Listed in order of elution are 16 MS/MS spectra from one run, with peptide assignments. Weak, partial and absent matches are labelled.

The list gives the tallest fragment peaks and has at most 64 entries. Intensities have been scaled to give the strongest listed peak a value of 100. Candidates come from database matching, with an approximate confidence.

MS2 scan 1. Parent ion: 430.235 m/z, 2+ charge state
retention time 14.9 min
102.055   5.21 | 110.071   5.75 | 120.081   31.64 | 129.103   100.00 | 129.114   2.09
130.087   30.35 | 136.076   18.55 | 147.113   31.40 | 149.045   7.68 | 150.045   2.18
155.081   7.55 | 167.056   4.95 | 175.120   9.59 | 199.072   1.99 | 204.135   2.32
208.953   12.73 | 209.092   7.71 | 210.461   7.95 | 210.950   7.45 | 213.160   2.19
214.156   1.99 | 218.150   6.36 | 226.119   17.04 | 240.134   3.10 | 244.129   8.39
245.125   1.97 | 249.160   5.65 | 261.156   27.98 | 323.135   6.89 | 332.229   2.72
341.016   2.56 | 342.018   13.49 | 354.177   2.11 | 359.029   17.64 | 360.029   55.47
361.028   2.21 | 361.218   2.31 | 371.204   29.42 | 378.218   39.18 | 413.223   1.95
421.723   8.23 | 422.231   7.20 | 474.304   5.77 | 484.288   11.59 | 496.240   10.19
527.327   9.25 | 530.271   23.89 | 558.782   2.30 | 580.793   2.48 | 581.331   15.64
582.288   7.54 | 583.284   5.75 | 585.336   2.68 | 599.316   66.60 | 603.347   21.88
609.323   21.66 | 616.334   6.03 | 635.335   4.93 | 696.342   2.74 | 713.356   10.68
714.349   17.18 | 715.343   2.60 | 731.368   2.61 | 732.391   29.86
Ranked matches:
1) RVDLDNK: 60%
Marked peaks: y1-H2O+ = 129.103; b5+ = 599.316; y1+ = 147.113; y1-NH3+ = 130.087; b3+ = 371.204; y2+ = 261.156; b4+ = 484.288; b6+ = 713.356; y2-NH3+ = 244.129; p-NH3++ = 421.723; b5-NH3+ = 582.288; b3-NH3+ = 354.177; a1+ = 129.114

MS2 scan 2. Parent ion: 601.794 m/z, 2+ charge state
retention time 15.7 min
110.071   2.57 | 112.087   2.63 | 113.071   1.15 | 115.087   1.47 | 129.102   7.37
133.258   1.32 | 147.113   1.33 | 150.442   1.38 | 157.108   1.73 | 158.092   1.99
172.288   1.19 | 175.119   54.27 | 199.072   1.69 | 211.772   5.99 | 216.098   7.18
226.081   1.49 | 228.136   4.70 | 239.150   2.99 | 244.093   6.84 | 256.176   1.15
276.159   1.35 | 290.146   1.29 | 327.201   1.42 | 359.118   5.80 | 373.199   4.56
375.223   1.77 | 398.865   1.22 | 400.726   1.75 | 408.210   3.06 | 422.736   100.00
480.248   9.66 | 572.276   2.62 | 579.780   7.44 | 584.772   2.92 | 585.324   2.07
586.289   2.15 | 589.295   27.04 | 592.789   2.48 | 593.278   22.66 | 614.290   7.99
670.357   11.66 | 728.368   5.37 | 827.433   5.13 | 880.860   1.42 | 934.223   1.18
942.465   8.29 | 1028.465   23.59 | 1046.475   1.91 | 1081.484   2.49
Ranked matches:
1) NEDVRPTTDR: 90%
Marked peaks: y7++ = 422.736; y1+ = 175.119; y5+ = 589.295; b9+ = 1028.465; p-NH3++ = 593.278; y8++ = 480.248; y8-NH3+ = 942.465; b5+ = 614.290; a2+ = 216.098; b2+ = 244.093; b3+ = 359.118; y6-NH3+ = 728.368; y7-NH3+ = 827.433; y6++ = 373.199; imm R-NH3 = 112.087; p-H2O++ = 592.789; y1-NH3+ = 158.092; y1-H2O+ = 157.108; b2-H2O+ = 226.081; y2+ = 290.146; int(VR) = 256.176

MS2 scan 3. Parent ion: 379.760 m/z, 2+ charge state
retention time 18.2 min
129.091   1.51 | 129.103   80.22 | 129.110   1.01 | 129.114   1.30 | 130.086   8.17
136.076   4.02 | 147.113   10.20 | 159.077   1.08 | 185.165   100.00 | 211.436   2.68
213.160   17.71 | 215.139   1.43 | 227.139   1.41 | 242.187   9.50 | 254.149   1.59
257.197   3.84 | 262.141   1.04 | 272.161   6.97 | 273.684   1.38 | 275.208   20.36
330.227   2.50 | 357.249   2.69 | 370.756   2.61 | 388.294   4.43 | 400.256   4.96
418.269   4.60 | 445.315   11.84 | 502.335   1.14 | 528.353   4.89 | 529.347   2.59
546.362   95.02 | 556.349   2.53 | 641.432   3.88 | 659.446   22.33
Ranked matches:
1) VITGLKK: 98%
Marked peaks: a2+ = 185.165; y5+ = 546.362; y1-H2O+ = 129.103; y6+ = 659.446; y2+ = 275.208; b2+ = 213.160; y4+ = 445.315; y1+ = 147.113; int(LK) = 242.187; y1-NH3+ = 130.086; int(ITG) = 272.161; int(TGLK) = 400.256; y5-H2O+ = 528.353; y3+ = 388.294; y6-H2O+ = 641.432; y2-H2O+ = 257.197; p-H2O++ = 370.756; y6++ = 330.227; int(ITG-H2O) = 254.149; int(IT) = 215.139; y5++ = 273.684; int(TG) = 159.077

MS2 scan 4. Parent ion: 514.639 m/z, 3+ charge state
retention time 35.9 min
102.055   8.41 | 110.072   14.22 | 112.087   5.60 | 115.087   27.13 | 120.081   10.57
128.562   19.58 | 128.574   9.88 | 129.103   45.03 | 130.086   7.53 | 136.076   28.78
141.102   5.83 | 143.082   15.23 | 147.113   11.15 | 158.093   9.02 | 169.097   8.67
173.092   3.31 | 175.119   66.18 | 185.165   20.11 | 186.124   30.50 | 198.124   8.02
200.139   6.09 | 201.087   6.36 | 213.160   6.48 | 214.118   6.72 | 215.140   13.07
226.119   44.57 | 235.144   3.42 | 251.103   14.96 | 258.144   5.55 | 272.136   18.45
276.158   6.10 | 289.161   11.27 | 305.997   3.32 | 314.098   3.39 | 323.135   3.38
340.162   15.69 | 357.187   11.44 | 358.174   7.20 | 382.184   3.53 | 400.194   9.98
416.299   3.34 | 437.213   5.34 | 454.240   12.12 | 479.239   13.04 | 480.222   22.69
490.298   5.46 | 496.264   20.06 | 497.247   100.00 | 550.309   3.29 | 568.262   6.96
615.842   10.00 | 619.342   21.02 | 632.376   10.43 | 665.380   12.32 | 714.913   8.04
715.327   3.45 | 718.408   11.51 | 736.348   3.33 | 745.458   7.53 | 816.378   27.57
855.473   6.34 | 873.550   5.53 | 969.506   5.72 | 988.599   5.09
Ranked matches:
1) IVVNQDKITDLKR: 98%
Marked peaks: y1+ = 175.119; a2+ = 185.165; y11++ = 665.380; y5+ = 632.376; y10++ = 615.842; y1-NH3+ = 158.093; y12++ = 714.913; y6+ = 745.458; b2+ = 213.160; y3-NH3++ = 200.139; imm R-NH3 = 112.087; y7+ = 873.550; y3+ = 416.299; y9-NH3++ = 550.309
Likely interfering peptide: AAELAKENMQNHVETLTR (4+), giving b2+ = 143.082; y4+ = 490.298; y5+ = 619.342; y6+ = 718.408; y7+ = 855.473; y8+ = 969.506

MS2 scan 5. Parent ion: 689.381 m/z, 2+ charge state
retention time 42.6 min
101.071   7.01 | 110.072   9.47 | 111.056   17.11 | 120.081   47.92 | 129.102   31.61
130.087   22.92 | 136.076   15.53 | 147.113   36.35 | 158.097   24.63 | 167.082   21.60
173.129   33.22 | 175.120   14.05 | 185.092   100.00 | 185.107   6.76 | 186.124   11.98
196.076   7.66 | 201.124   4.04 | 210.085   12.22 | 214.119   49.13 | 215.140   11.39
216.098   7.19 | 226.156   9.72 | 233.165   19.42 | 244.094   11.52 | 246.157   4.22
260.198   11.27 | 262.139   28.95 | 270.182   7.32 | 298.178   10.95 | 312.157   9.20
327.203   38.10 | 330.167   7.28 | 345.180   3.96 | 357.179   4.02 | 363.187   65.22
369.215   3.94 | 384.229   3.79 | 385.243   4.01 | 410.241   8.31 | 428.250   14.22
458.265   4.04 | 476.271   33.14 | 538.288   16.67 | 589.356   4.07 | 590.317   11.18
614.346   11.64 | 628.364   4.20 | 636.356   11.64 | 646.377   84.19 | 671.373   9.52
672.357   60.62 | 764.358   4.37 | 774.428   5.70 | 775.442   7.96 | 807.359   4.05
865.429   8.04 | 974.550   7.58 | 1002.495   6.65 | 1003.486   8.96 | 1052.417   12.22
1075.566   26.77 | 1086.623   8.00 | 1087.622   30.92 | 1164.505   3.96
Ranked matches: no peptide assigned

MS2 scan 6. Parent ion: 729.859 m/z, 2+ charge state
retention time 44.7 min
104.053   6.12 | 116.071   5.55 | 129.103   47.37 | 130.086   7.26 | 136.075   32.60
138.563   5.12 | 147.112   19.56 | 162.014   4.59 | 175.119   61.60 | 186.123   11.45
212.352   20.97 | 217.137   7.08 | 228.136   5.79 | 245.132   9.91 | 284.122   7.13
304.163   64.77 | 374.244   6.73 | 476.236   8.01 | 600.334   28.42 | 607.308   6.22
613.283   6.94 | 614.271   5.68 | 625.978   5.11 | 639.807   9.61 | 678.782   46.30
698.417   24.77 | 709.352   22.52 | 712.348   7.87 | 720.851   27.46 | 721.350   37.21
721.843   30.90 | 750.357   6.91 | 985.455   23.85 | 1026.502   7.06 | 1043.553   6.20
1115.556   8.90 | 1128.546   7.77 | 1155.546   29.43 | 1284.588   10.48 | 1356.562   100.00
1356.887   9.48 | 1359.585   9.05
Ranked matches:
1) YPGRFEYIEER: 50%
Marked peaks: y2+ = 304.163; y1+ = 175.119; p-H2O++ 13C = 721.350; imm Y = 136.075; b9+ = 1155.546; p-H2O++ = 720.851; y7+ = 985.455; y5+ = 709.352; b10+ = 1284.588; y10-NH3++ = 639.807; b8+ = 1026.502; b6+ = 750.357

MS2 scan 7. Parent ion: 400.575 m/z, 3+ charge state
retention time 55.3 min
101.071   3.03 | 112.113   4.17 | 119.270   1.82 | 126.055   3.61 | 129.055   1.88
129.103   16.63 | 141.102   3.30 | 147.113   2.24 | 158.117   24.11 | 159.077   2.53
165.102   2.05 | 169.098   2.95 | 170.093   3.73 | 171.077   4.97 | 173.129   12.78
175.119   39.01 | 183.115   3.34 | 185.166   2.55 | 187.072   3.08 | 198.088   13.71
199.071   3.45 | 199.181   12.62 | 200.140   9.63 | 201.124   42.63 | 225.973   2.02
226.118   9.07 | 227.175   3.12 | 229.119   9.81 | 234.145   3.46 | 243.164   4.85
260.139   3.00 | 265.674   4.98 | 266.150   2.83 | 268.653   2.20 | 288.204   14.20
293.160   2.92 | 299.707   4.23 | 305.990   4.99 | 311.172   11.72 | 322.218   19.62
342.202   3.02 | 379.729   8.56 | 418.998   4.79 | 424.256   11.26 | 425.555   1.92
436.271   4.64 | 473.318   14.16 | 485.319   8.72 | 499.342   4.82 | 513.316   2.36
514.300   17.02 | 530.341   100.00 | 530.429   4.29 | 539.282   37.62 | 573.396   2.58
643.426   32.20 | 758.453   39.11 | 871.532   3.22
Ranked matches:
1) KEALEVLKNR: 55%
Marked peaks: y4+ = 530.341; y6+ = 758.453; y1+ = 175.119; b3-H2O+ = 311.172; b4-H2O+ = 424.256; y6++ = 379.729; y4++ = 265.674; y7++ = 436.271; y7+ = 871.532; int(LEV) = 342.202; y4-NH3+ = 513.316

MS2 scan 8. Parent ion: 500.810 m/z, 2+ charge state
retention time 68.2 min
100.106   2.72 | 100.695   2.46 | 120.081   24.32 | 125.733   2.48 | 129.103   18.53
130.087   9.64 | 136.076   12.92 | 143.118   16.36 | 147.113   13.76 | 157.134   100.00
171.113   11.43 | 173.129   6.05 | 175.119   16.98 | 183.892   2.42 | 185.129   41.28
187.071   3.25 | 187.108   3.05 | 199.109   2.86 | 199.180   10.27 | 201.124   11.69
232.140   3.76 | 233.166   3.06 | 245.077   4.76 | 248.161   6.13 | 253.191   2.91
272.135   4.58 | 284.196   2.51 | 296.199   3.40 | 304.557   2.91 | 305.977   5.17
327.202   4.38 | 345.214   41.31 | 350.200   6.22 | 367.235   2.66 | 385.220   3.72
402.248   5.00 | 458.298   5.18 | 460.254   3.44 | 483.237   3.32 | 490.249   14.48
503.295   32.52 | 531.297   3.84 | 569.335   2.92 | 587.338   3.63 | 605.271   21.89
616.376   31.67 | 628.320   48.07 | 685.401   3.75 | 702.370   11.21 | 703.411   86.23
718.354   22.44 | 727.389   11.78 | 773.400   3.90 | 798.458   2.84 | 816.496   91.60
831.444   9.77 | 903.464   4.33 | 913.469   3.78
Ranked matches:
1) AILSLTLNR: 98%
Marked peaks: a2+ = 157.134; y7+ = 816.496; y6+ = 703.411; b2+ = 185.129; y4+ = 503.295; y5+ = 616.376; y1+ = 175.119; int(LS) = 201.124; int(LS-CO) = 173.129; y3+ = 402.248; y2-NH3+ = 272.135; y6-H2O+ = 685.401; y3-NH3+ = 385.220; b4-H2O+ = 367.235

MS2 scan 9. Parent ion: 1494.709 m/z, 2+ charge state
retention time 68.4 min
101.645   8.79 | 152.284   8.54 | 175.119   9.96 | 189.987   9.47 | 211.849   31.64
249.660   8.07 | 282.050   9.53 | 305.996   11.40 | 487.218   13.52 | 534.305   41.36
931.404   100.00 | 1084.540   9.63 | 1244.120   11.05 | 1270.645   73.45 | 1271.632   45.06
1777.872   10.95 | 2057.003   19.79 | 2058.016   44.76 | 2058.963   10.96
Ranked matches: unknown

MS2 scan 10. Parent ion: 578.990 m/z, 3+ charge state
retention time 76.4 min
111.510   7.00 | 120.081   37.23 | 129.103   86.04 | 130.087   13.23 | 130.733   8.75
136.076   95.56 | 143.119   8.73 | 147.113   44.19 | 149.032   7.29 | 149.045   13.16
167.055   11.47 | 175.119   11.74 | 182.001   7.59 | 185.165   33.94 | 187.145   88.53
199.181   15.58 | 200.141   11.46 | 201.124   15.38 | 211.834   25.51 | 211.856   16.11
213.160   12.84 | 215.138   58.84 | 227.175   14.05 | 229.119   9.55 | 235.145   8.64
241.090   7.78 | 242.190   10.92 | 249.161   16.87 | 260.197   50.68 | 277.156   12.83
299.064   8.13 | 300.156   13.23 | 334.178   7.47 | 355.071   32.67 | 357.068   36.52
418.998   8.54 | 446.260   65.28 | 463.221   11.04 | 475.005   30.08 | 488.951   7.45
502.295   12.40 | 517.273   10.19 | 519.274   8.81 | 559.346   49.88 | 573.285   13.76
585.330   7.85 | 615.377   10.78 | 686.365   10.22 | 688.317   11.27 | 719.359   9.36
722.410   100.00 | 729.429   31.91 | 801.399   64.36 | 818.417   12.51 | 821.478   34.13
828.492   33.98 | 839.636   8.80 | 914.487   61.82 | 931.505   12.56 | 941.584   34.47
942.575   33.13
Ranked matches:
1) ISEKDIDIVYIGEIK: 99%
Marked peaks: y6+ = 722.410; imm Y = 136.076; y1-H2O+ = 129.103; y4+ = 446.260; b7+ = 801.399; b8+ = 914.487; y2+ = 260.197; y5+ = 559.346; y1+ = 147.113; y7+ = 821.478; b2+ = 201.124; b5+ = 573.285; y1-NH3+ = 130.087; int(IGE) = 300.156; int(YIGE) = 463.221; int(YIG) = 334.178

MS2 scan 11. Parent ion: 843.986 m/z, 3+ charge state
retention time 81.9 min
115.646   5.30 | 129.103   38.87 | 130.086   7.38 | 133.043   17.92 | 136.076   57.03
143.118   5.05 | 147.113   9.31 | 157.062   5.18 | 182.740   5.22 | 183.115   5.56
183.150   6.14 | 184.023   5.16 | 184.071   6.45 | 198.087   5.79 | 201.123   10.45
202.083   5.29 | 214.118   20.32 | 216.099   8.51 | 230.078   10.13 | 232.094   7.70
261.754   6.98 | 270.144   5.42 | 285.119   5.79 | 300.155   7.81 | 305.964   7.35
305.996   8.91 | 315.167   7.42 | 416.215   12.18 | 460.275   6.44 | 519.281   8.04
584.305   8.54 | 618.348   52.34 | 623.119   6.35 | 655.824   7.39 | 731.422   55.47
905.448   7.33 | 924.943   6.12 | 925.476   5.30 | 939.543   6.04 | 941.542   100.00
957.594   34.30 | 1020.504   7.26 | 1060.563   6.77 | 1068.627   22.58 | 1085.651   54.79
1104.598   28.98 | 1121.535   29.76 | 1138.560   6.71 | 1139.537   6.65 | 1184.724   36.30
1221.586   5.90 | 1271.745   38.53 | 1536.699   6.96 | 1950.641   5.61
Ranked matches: unknown

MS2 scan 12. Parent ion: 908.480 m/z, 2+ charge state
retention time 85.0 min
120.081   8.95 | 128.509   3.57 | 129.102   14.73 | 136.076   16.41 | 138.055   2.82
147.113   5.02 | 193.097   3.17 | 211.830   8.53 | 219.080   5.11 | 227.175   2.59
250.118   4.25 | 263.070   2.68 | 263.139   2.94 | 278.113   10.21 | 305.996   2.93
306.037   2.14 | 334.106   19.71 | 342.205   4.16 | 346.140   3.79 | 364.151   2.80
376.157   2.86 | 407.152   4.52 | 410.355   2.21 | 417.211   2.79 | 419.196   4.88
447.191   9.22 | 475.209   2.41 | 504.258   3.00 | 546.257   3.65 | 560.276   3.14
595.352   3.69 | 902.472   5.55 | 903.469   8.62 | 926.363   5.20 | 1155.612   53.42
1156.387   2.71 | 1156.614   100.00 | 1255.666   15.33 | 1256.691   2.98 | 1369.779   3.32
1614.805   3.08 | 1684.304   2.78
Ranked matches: no confident match

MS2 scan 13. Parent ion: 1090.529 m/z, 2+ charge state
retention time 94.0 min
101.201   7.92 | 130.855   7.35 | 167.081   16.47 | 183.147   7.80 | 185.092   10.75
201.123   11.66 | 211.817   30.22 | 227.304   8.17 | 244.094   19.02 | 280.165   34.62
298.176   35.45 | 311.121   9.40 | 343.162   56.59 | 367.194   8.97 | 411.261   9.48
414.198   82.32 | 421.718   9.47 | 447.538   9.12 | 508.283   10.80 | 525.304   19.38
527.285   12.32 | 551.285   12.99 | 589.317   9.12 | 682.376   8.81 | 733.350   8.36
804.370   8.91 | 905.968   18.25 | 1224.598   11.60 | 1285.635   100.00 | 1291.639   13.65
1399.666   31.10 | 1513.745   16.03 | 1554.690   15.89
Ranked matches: no reliable match

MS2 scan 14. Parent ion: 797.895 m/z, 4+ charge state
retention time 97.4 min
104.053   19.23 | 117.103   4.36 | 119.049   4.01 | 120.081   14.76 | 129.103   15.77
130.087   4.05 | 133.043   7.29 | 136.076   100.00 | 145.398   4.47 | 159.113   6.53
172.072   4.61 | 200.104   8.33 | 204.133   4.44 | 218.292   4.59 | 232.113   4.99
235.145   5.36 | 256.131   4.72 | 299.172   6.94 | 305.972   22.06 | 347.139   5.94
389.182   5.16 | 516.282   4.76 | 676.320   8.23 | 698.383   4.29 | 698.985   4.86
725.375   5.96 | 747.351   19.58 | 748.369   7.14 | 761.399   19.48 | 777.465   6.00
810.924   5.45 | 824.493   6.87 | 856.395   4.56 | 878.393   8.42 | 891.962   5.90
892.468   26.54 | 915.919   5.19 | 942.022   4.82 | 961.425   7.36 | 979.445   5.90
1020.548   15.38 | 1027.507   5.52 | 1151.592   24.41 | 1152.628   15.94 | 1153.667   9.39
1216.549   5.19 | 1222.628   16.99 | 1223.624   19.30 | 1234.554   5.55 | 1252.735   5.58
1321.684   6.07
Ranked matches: no confident match

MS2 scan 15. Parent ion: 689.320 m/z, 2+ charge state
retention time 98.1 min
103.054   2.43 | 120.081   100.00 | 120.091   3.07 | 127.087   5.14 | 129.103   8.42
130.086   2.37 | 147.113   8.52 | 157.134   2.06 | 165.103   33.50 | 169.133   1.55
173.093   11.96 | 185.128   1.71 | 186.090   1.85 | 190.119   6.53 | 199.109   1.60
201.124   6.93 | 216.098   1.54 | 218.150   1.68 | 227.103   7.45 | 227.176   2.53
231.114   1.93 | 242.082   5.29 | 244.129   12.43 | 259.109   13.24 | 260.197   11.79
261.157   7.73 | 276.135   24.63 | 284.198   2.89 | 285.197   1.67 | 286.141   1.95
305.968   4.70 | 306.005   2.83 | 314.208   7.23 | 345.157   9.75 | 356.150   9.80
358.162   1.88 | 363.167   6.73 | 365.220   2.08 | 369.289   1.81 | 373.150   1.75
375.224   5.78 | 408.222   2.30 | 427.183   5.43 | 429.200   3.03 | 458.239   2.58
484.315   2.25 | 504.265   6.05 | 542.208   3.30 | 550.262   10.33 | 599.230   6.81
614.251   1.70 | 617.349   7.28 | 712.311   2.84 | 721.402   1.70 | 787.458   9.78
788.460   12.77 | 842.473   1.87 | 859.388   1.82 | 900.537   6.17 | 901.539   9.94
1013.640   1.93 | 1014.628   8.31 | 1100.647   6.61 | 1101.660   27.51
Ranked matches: not identified
Several fragments fit a peptide of similar m/z: FQSLLVAIEDLK (2+), giving y1+ = 147.113; y2+ = 260.197; b2+ = 276.135; b3+ = 363.167; y3+ = 375.224; y4+ = 504.265; y5+ = 617.349; y7+ = 787.458; y8+ = 900.537

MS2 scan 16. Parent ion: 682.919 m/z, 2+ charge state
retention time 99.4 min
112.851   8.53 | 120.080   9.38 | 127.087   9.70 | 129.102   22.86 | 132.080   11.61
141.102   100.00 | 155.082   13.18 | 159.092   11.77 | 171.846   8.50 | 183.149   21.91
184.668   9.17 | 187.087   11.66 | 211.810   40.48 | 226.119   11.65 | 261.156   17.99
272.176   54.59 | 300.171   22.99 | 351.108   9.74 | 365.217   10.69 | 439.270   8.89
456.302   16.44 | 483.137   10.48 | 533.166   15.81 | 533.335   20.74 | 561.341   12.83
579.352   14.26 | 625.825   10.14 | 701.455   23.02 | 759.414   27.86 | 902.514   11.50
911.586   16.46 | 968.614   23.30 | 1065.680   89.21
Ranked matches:
1) LWPGPITIILNK: 90%
Marked peaks: y10+ = 1065.680; a2+ = 272.176; y9+ = 968.614; y6+ = 701.455; b2+ = 300.171; y1-H2O+ = 129.102; y10++ = 533.335; y2+ = 261.156; y8+ = 911.586; y8++ = 456.302; int(PGPITI) = 579.352; int(PG) = 155.082; imm W = 159.092; int(PGPI) = 365.217; int(PG-CO) = 127.087

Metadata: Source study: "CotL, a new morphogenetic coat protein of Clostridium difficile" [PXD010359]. The analysed material came from Clostridioides difficile 630. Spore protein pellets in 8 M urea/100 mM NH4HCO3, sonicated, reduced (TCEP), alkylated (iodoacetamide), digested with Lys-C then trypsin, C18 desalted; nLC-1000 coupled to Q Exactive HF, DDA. Sample details: strain: 630; material: spores; extract: total spore proteins, urea 8 M. The enzyme used for digestion was trypsin. Mass spectrometer Q Exactive HF, fragmentation HCD.